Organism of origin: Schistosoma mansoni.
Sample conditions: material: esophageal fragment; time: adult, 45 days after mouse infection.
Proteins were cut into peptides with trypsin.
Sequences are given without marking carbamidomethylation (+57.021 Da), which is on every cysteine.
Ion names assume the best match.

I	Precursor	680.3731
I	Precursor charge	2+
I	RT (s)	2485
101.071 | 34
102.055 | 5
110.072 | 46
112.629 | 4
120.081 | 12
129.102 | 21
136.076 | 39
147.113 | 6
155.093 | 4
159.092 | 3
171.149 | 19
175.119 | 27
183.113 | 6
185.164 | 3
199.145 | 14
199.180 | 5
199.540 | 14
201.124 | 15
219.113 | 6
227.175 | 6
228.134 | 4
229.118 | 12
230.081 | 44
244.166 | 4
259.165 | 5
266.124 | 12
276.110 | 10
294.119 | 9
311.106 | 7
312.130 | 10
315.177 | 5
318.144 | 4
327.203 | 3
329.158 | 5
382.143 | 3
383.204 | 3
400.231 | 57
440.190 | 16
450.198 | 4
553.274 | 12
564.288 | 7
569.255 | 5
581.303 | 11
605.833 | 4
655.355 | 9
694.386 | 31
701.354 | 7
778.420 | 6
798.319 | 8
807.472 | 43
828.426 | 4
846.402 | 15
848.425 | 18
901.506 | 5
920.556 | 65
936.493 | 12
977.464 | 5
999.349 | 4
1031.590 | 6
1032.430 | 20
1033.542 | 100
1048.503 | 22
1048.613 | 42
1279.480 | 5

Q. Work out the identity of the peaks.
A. 920.556 = y8, 110.072 = immonium H, 807.472 = y7, 1048.613 = y9, 136.076 = immonium Y, 101.071 = immonium Q, 694.386 = y6, 175.119 = y1, 440.190 = b4, 553.274 = b5, 581.303 = y5, 312.130 = b3, 294.119 = b3-H2O, 1031.590 = y9-NH3

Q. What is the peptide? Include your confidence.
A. SSHQLLLSGVYR - 0.99
Probable second peptide in the scan: YM[Oxidation]AEFSVDPQR, 2+, precursor 679.81. Ions: 311.106 = b2, 382.143 = b3, 400.231 = y3, 701.354 = y6, 848.425 = y7, 977.464 = y8, 1048.503 = y9